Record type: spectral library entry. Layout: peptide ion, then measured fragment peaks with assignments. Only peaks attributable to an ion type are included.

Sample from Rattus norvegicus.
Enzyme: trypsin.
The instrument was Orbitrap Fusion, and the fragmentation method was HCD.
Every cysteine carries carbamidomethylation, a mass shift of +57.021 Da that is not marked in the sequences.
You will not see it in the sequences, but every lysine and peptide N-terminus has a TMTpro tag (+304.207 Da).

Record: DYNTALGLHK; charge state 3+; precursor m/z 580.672
[136.076, 68] = immonium Y
[294.693, 174] = y(2)++
[305.215, 431] = whole tag
[420.242, 361] = b(1)
[451.321, 1000] = y(1)
[583.306, 203] = b(2)
[588.380, 270] = y(2)
[697.349, 275] = b(3)
[758.486, 73] = y(4)
[780.386, 76] = b(4)-H2O
[798.396, 191] = b(4)
[851.424, 59] = b(5)-H2O
[869.433, 85] = b(5)
Certainty: 99%

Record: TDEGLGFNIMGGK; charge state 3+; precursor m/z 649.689
[120.081, 1000] = immonium F
[171.113, 16] = int GL
[177.103, 288] = int GF-CO
[189.070, 16] = int MG
[200.140, 108] = int NI-CO
[205.098, 129] = int GF
[228.135, 48] = int NI
[262.119, 129] = int FN
[305.215, 81] = whole tag
[319.141, 70] = int GFN
[375.204, 15] = int FNI
[406.263, 74] = b(1)
[432.225, 25] = int LGFN
[451.321, 144] = y(1)
[503.280, 13] = b(2)-H2O
[508.343, 160] = y(2)
[521.290, 250] = b(2)
[565.364, 678] = y(3)
[622.338, 33] = a(3)
[679.358, 18] = a(4)
[689.344, 92] = b(4)-H2O
[696.405, 361] = y(4)
[707.354, 680] = b(4)
[792.444, 186] = a(5)
[802.428, 29] = b(5)-H2O
[809.489, 27] = y(5)
[820.438, 323] = b(5)
[849.465, 15] = a(6)
[859.449, 49] = b(6)-H2O
[877.460, 726] = b(6)
[996.534, 55] = a(7)
[1024.529, 77] = b(7)
[1110.575, 24] = a(8)
[1138.572, 142] = b(8)
Certainty: 99%

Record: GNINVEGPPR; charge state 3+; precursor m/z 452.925
[155.082, 123] = int GP
[158.093, 29] = y(1)-NH3
[175.119, 134] = y(1)
[185.116, 16] = y(3)++
[187.072, 16] = int EG
[201.124, 32] = int VE-CO
[228.135, 27] = int NI
[229.119, 15] = int VE
[252.135, 16] = int GPP
[255.145, 114] = y(2)-NH3
[272.172, 84] = y(2)
[305.215, 193] = whole tag
[352.198, 118] = y(3)-NH3
[362.236, 193] = b(1)
[369.225, 85] = y(3)
[409.220, 86] = y(4)-NH3
[426.247, 591] = y(4)
[448.285, 151] = a(2)
[476.280, 1000] = b(2)
[537.279, 64] = y(5)-H2O
[555.289, 235] = y(5)
[561.369, 137] = a(3)
[589.364, 214] = b(3)
[654.358, 92] = y(6)
[675.411, 38] = a(4)
[703.407, 162] = b(4)
[768.399, 36] = y(7)
Certainty: 99%

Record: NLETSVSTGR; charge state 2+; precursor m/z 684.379
[158.093, 238] = y(1)-NH3
[175.119, 1000] = y(1)
[215.115, 203] = y(2)-NH3
[232.141, 158] = y(2)
[305.215, 200] = whole tag
[316.162, 129] = y(3)-NH3
[333.188, 104] = y(3)
[419.257, 677] = b(1)
[420.220, 200] = y(4)
[532.343, 176] = b(2)
[606.322, 128] = y(6)
[661.386, 229] = b(3)
[707.368, 616] = y(7)
[849.466, 126] = b(5)
Certainty: 99%

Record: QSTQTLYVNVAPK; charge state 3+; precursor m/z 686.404
[136.076, 500] = immonium Y
[141.102, 27] = int AP-CO
[169.097, 45] = int AP
[186.124, 96] = int VN-CO
[187.145, 44] = int TL-CO
[212.103, 124] = int TQ-H2O
[214.119, 202] = int VN
[215.139, 32] = int TL
[230.114, 32] = int TQ
[235.145, 110] = int YV-CO
[249.160, 36] = int LY-CO
[263.140, 56] = int YV
[274.690, 108] = y(2)++
[277.155, 24] = int LY
[305.215, 109] = whole tag
[313.188, 44] = int VNV
[377.183, 51] = int YVN
[405.279, 25] = a(1)
[433.274, 199] = b(1)
[451.321, 386] = y(1)
[502.296, 34] = b(2)-H2O
[520.306, 137] = b(2)
[548.374, 1000] = y(2)
[601.400, 24] = y(3)-H2O
[603.343, 93] = b(3)-H2O
[619.411, 271] = y(3)
[621.354, 236] = b(3)
[721.418, 35] = a(4)
[731.402, 41] = b(4)-H2O
[749.413, 267] = b(4)
[822.465, 39] = a(5)
[832.450, 424] = b(5)-H2O
[832.523, 24] = y(5)
[850.460, 438] = b(5)
[935.551, 48] = a(6)
[945.535, 93] = b(6)-H2O
[963.545, 285] = b(6)
[1098.612, 25] = a(7)
[1126.609, 92] = b(7)
Certainty: 99%